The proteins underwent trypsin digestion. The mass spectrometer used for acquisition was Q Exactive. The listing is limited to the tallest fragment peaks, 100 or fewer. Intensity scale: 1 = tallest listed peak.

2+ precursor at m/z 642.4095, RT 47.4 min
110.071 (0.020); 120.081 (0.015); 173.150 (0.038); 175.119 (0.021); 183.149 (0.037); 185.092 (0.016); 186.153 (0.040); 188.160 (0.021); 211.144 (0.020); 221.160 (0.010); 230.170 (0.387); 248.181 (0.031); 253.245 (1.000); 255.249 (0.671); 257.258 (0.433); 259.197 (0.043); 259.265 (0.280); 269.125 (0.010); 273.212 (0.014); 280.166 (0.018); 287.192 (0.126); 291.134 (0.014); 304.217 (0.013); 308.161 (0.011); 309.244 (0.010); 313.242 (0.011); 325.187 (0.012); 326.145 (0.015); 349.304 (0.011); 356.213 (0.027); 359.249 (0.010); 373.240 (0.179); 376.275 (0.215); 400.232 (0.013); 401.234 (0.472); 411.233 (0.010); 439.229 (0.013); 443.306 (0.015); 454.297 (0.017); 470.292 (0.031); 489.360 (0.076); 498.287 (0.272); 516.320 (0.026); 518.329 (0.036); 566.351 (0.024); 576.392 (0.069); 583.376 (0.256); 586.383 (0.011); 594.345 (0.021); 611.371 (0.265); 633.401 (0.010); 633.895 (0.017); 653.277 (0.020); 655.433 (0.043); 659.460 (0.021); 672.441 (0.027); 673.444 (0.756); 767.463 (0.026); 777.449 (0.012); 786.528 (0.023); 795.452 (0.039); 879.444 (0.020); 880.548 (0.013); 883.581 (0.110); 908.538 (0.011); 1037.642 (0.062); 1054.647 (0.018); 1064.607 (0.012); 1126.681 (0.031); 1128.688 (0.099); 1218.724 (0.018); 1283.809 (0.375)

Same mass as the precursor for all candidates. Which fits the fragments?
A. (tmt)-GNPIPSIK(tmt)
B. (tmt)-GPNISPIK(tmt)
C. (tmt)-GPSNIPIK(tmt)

Choice A ((tmt)-GNPIPSIK(tmt)). Matched fragment ions of the b and y series: 12 for A, 9 for B and 5 for C.

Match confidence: almost certain
Fragment matches:
intact tag: 230.17
a1: 259.20
b1: 287.19
int(NPI): 325.19
y1-NH3: 359.25
a2: 373.24
y1: 376.28
b2: 401.23
a3: 470.29
y2: 489.36
b3: 498.29
y3: 576.39
a4: 583.38
b4-NH3: 594.35
b4: 611.37
parent-H2O++: 633.40
parent-NH3++: 633.90
y4-H2O: 655.43
y4: 673.44
a6: 767.46
b6-H2O: 777.45
y5: 786.53
b6: 795.45
a7: 880.55
y6: 883.58
b7: 908.54
parent: 1283.81